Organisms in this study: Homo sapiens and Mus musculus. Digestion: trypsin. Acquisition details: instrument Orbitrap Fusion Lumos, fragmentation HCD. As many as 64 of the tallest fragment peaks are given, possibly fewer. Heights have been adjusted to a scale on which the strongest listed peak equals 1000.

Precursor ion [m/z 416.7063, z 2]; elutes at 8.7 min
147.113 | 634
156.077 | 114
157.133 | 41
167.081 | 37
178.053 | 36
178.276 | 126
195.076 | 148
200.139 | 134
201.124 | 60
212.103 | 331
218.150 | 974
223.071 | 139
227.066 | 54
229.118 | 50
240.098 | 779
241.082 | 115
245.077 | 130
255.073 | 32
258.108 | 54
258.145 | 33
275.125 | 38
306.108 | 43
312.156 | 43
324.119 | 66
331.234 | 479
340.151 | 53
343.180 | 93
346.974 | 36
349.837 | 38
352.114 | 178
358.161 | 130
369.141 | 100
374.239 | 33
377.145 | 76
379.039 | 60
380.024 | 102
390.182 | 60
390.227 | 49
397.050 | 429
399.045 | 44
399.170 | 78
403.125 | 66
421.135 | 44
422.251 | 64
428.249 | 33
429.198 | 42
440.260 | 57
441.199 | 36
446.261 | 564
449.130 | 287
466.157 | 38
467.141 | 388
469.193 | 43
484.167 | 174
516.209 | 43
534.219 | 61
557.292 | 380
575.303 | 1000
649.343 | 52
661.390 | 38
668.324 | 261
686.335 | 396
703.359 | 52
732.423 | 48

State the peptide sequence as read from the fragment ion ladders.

The uncharged mass of the precursor at m/z 416.7063 (2+) is 831.398 Da.

y ions read from the C-terminal end; the starting point is water plus a proton (19.018):
y1 147.113: +128.095 = K
y2 218.150: +71.037 = A
y3 331.234: +113.084 = L/I
y4 446.261: +115.027 = D
y5 575.303: +129.042 = E
y6 703.359: +128.056 = Q
How far from the last y ion to MH+? 129.05 = E

For the matched peptide, EQEDLAK, the calculated mass is 831.397 Da. Note that the steps do not separate L from I.

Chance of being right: 99%
Labelled peaks:
147.113 y1
218.150 y2
331.234 y3
446.261 y4
575.303 y5
703.359 y6
258.108 b2
200.139 y2-H2O
201.124 y2-NH3
428.249 y4-H2O
557.292 y5-H2O
686.335 y6-NH3
343.180 y6-H2O++
240.098 b2-H2O
241.082 b2-NH3
369.141 b3-H2O
484.167 b4-H2O
227.066 internal ED-H2O
229.118 internal DL
245.077 internal ED
340.151 internal EDL-H2O
358.161 internal EDL
429.198 internal EDLA